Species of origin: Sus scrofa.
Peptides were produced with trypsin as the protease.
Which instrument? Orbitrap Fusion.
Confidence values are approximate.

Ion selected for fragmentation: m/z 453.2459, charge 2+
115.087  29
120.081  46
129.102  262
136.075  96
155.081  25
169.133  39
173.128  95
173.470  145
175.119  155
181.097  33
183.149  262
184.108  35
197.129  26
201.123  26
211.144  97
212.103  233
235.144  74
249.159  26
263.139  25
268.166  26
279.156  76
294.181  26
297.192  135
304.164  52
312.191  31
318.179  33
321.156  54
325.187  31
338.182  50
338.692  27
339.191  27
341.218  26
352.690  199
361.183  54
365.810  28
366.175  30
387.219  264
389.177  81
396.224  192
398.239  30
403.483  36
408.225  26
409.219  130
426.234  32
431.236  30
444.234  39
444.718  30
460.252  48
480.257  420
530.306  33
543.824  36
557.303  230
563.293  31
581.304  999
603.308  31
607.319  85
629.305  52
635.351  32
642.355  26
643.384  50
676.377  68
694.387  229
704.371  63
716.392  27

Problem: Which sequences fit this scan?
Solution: GGPLTAAYR
Confidence: 0.99

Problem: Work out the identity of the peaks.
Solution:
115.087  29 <n/a>
120.081  46 <n/a>
129.102  262 <n/a>
136.075  96 <immonium Y>
155.081  25 <internal GP>
169.133  39 <n/a>
173.128  95 <n/a>
173.470  145 <n/a>
175.119  155 <y1>
181.097  33 <n/a>
183.149  262 <internal PL-CO>
184.108  35 <a3>
197.129  26 <n/a>
201.123  26 <n/a>
211.144  97 <internal PL>
212.103  233 <b3>
235.144  74 <n/a>
249.159  26 <n/a>
263.139  25 <n/a>
268.166  26 <internal GPL>
279.156  76 <n/a>
294.181  26 <internal PLT-H2O>
297.192  135 <a4>
304.164  52 <n/a>
312.191  31 <internal PLT>
318.179  33 <n/a>
321.156  54 <y2-NH3>
325.187  31 <b4>
338.182  50 <y2>
338.692  27 <y6-H2O++>
339.191  27 <n/a>
341.218  26 <n/a>
352.690  199 <n/a>
361.183  54 <n/a>
365.810  28 <n/a>
366.175  30 <n/a>
387.219  264 <y7-H2O++>
389.177  81 <n/a>
396.224  192 <y7++>
398.239  30 <a5>
403.483  36 <n/a>
408.225  26 <b5-H2O>
409.219  130 <y3>
426.234  32 <b5>
431.236  30 <n/a>
444.234  39 <n/a>
444.718  30 <n/a>
460.252  48 <n/a>
480.257  420 <y4>
530.306  33 <n/a>
543.824  36 <n/a>
557.303  230 <n/a>
563.293  31 <y5-H2O>
581.304  999 <y5>
603.308  31 <n/a>
607.319  85 <n/a>
629.305  52 <n/a>
635.351  32 <n/a>
642.355  26 <n/a>
643.384  50 <n/a>
676.377  68 <y6-H2O>
694.387  229 <y6>
704.371  63 <n/a>
716.392  27 <n/a>

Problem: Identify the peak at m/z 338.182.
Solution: The peak at m/z 338.182 is assigned to y2, which represents the last 2 residues (YR), charge 1+.

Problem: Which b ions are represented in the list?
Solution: b3, b4 and b5.

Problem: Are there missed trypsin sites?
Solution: No missed sites.